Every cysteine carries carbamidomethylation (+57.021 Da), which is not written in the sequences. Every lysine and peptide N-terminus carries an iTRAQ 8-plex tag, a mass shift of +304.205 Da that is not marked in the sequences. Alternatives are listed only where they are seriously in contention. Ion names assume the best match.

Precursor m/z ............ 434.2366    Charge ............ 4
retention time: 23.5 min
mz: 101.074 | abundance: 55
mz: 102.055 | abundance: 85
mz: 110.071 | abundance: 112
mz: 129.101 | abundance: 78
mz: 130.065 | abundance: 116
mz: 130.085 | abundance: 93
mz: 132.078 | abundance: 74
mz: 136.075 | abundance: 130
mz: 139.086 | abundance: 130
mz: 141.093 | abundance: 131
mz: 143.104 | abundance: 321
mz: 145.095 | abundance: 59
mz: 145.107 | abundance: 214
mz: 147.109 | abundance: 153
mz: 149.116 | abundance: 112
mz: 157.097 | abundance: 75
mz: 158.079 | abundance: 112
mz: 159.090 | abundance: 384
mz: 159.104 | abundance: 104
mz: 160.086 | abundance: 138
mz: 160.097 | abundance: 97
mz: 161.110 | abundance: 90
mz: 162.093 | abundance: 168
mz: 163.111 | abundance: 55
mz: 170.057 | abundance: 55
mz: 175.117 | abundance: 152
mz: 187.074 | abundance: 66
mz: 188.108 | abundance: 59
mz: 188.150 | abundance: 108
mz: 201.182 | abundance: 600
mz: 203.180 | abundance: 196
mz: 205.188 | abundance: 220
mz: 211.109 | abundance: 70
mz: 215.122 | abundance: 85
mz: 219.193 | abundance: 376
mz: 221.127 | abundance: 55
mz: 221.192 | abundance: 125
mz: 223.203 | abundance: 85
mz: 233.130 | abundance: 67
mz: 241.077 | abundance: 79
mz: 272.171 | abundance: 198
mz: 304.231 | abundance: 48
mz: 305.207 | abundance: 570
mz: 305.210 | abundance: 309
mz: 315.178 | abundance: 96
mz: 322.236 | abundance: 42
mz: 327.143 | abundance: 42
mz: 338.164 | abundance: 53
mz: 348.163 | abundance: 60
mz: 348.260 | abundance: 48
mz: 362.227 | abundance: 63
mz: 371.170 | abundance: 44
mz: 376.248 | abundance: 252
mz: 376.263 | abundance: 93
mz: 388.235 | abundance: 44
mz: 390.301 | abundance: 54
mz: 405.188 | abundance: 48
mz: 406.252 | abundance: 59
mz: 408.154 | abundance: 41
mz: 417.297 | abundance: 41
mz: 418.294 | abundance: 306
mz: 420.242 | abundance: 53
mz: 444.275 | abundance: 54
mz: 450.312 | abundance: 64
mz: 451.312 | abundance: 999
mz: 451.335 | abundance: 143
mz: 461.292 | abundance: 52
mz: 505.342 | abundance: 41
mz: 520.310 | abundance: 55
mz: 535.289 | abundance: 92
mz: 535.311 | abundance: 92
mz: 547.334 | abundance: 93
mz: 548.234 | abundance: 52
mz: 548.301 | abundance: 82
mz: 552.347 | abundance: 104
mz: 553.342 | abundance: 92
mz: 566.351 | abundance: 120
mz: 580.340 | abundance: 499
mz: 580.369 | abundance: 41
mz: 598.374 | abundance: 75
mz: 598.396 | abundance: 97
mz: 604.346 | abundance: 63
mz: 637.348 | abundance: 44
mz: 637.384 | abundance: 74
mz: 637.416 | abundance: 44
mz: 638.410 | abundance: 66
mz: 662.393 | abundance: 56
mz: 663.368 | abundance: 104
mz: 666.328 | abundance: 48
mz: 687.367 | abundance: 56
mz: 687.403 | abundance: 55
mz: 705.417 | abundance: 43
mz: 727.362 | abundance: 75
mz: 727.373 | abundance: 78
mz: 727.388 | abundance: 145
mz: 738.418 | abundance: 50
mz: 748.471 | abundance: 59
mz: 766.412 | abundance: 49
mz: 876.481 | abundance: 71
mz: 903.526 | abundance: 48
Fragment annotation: y1+ at 451.312; y2+ at 566.351; y3+ at 637.384; y4+ at 766.412; b1+ at 376.248; b3+ at 580.340; b4+ at 727.373; y5-H2O+ at 876.481; a1+ at 348.260; a3+ at 552.347; imm E at 102.055; whole tag at 305.210
Peptide: AGFM[Oxidation]LQEADK
Assignment confidence: 99%
Mods: oxidation on M4
Molecular formula: C62[13C]14H124N18[15N]2O23S
Monoisotopic mass: 1732.9279 Da
Precursor mass error: -6.1 ppm
Matched intensity: 22%
Protein match: Plastin 1 (PLS1, A0ABI7YV17)
Position in protein: 429-438
Measured neutral mass: 1732.917 Da
Order not fixed by the main ion series: G2-F3, L5-Q6

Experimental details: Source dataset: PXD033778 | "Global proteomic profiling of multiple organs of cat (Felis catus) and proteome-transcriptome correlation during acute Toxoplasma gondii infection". The sample was prepared from Felis catus. Sample conditions: time: 7 days post-infection. The enzyme used for digestion was trypsin. Acquired on TripleTOF 5600.